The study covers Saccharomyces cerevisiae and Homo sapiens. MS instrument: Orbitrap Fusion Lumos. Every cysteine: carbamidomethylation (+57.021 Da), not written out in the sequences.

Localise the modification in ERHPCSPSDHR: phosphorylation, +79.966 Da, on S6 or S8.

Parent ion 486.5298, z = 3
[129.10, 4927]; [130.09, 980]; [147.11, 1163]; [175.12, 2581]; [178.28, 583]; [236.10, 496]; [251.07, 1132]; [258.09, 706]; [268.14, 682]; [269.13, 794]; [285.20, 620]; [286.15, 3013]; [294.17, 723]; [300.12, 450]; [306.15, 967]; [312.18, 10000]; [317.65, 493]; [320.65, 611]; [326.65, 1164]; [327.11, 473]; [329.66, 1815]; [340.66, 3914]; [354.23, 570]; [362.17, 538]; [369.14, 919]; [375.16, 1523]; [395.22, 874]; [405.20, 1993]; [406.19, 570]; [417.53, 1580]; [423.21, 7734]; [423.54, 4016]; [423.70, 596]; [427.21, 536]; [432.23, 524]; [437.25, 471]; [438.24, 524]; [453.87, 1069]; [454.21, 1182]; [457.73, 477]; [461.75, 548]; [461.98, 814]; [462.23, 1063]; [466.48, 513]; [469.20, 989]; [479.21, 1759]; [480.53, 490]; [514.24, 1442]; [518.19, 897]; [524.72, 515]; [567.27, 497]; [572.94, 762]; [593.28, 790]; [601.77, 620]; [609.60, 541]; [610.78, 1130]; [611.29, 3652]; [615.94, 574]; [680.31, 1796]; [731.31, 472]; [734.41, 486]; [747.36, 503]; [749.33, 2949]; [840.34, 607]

The site turns out to be S6: ERHPCS[Phospho]PSDHR. y5²⁺ at 306.15, y4 at 514.24 and y5 at 611.29 can be matched with the modification on S6, but not with it on S8.

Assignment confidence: 99%
Peaks accounted for:
312.18 y2
423.21 b3
611.29 y5
286.15 b2
175.12 y1
405.20 b3-H2O
375.16 b6-H3PO4²⁺
514.24 y4
454.21 precursor-H3PO4³⁺ M+1
453.87 precursor-H3PO4³⁺
469.20 y8-H3PO4²⁺
306.15 y5²⁺
518.19 y8²⁺
395.22 a3
269.13 b2-NH3
593.28 y5-H2O
294.17 y2-H2O
258.09 internal-PC
268.14 b2-H2O
840.34 y7-H3PO4
406.19 b3-NH3
427.21 y3
524.72 b9-H3PO4²⁺
480.53 precursor-H2O³⁺
300.12 internal-PSD